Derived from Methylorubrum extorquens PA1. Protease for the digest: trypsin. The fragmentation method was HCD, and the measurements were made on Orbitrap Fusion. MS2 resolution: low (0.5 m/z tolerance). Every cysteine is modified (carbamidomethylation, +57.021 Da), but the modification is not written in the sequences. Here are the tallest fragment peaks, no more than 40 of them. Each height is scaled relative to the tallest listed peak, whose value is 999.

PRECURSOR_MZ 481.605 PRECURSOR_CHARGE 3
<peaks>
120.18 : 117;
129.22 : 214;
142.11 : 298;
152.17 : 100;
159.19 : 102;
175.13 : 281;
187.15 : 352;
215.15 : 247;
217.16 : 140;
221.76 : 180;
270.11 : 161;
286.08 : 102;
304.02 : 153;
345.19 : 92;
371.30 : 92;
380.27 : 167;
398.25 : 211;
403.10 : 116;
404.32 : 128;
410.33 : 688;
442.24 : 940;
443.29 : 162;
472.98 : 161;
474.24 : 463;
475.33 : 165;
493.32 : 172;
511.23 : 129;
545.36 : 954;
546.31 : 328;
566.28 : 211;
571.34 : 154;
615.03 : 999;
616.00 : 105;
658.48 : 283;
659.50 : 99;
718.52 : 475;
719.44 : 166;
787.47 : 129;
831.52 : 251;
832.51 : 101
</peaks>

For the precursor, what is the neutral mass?
The neutral mass is 1441.793 Da, from (m/z − 1.00728) × 3.

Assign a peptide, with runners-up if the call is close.
LTPGDKLFEPGIR 99%

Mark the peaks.
mz,ion
175.13,y1+
345.19,y3+
442.24,y4+
221.76,y4++
571.34,y5+
718.52,y6+
831.52,y7+
566.28,y10++
615.03,y11++
410.33,y11+++
215.15,b2+
187.15,a2+
120.18,imm(F)
443.29,y4+ iso1
719.44,y6+ iso1
832.51,y7+ iso1

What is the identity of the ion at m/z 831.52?
That's y7+ at m/z 831.52, in other words the last 7 residues (LFEPGIR), charge 1+.

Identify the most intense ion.
The peak at m/z 615.03 is the ion y11++, which here means the last 11 residues (PGDKLFEPGIR), charge 2+.

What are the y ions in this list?
y1, y3, y4, y5, y6, y7, y10 and y11.

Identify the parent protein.
Helicase (KEC54_25305, A0AAX3WGI2), residues 578 to 590.